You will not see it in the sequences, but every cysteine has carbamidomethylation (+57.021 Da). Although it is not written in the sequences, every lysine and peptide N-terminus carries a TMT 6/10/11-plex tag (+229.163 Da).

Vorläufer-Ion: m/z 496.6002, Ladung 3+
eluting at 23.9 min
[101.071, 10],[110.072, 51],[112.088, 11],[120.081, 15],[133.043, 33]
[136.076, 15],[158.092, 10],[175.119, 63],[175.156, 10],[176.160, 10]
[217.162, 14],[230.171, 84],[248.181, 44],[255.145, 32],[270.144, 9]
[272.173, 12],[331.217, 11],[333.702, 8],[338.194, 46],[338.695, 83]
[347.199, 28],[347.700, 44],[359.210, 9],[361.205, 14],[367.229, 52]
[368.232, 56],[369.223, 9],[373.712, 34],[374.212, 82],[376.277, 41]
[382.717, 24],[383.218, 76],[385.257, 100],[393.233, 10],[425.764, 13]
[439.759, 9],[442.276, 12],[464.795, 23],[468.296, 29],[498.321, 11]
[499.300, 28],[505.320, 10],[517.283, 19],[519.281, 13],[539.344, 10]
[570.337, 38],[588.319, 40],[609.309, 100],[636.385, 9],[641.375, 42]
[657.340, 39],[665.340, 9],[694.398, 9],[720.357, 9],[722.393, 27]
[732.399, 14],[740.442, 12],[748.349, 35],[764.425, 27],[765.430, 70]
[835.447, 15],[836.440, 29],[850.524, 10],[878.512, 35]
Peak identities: 175.119 [y1 +R], 442.276 [y4 +PGI], 499.300 [y5 +G], 570.337 [y6 +A], 641.375 [y7 +A], 740.442 [y8 +V], 517.283 [b3 +SEA], 588.319 [b4 +A], 748.349 [b5 +C], 158.092 [y1-NH3], 720.357 [a5], 112.088 [immonium R-NH3], 133.043 [immonium C(cam)], 230.171 [whole tag]
Hits:
1) SEAACVAAGPGIR, probability 0.98
Formula: C59[13C]4H107N18[15N]O20S | Theoretical neutral mass: 1486.7765 Da | Mass error: +1.5 ppm | Matched intensity: 23% | Bonds covered: 8 of 12 | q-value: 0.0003 | Protein match: Attractin (Atrn, Q99J86) | Location: 656-668 | Precursor neutral mass: 1486.779 Da | Order not fixed by the main ion series: S1-A3, P10-I12

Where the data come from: The analysed material came from Rattus norvegicus. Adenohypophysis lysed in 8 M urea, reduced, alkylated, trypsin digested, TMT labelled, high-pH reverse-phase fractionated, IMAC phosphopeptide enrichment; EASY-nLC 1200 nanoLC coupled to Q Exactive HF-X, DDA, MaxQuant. Enzyme used for proteolysis: trypsin. The experiment used HCD for fragmentation.